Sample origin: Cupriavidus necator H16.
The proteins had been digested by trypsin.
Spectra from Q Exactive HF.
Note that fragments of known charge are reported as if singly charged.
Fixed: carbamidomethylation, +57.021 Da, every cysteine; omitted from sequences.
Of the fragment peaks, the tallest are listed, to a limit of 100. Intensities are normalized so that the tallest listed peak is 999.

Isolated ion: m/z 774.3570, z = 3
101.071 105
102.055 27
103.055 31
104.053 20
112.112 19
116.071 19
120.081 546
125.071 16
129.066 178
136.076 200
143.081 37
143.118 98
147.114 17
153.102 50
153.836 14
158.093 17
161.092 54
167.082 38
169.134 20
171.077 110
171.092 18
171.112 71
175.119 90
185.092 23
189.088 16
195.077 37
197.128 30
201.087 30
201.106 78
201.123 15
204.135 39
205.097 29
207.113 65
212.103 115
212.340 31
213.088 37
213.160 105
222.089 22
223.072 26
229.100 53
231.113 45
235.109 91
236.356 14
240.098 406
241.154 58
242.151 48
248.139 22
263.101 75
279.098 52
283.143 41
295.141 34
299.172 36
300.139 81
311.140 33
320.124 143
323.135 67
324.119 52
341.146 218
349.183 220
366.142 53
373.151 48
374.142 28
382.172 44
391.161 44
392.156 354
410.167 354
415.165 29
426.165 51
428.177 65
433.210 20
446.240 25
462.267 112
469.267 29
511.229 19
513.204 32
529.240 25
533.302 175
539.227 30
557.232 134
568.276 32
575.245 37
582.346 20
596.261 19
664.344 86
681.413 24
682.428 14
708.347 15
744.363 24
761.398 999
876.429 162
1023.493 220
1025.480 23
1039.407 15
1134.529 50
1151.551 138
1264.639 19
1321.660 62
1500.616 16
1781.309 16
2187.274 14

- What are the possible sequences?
  (-17.03)-QQTSFYDFGLQFDPMAISSR [99%]

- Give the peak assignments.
  175.119 [y1] | 349.183 [y3] | 462.267 [y4] | 533.302 [y5] | 664.344 [y6] | 761.398 [y7] | 876.429 [y8] | 1023.493 [y9] | 1151.551 [y10] | 1264.639 [y11] | 1321.660 [y12] | 240.098 [b2] | 341.146 [b3] | 428.177 [b4] | 575.245 [b5] | 158.093 [y1-NH3] | 1134.529 [y10-NH3] | 222.089 [b2-H2O] | 223.072 [b2-NH3] | 323.135 [b3-H2O] | 324.119 [b3-NH3] | 410.167 [b4-H2O] | 557.232 [b5-H2O] | 1039.407 [b9-H2O] | 212.103 [a2] | 143.118 [internal GL-CO] | 161.092 [internal TS-CO] | 171.077 [internal TS-H2O] | 171.112 [internal GL] | 185.092 [internal DP-CO] | 189.088 [internal TS] | 201.106 [internal PM-CO] | 201.123 [internal IS] | 205.097 [internal FG] | 207.113 [internal SF-CO] | 213.088 [internal DP] | 229.100 [internal PM] | 235.109 [internal SF] | 242.151 [internal LQ] | 263.101 [internal DF] | 279.098 [internal YD] | 283.143 [internal FY-CO] | 299.172 [internal GLQ] | 300.139 [internal PMA] | 311.140 [internal FY] | 320.124 [internal DFG] | 391.161 [internal QFD] | 415.165 [internal DPMA] | 426.165 [internal FYD] | 433.210 [internal DFGL] | 446.240 [internal FGLQ] | 101.071 [Q immonium] | 104.053 [M immonium] | 120.081 [F immonium] | 136.076 [Y immonium]

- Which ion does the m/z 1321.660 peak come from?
  The peak at m/z 1321.660 is the ion y12, which here means the last 12 residues (GLQFDPMAISSR), charge 1+.

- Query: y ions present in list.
  y1, y3, y4, y5, y6, y7, y8, y9, y10, y11 and y12.